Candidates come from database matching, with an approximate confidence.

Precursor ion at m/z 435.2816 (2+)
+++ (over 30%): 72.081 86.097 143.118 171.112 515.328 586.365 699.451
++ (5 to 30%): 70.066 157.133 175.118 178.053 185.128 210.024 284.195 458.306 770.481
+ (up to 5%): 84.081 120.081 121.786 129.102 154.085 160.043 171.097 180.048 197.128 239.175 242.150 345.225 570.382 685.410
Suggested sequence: VALAGLVAR
Confidence in the match: 99%
Close rivals: -
Formula: C39H72N12O10
Mass error: -0.9 ppm
Source protein: Non-ribosomal peptide synthetase (RAM_32020, A0A9R0P1Z2)
Protein positions: 91-99
Organism: Amycolatopsis mediterranei
Order not fixed by the main ion series: V7-A8
Fragment ions: 72.081: imm. V | 86.097: imm. L/I | 143.118: a2 | 157.133: int(AL-28) | 171.112: b2 | 175.118: y1 | 185.128: int(AL) | 242.150: int(LAG) | 284.195: b3 | 345.225: y3 | 458.306: y4 | 515.328: y5 | 586.365: y6 | 699.451: y7 | 770.481: y8

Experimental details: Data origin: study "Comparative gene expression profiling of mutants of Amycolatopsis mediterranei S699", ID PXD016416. The biological material was derived from Amycolatopsis mediterranei S699. Digest: trypsin. Instrument: Q Exactive.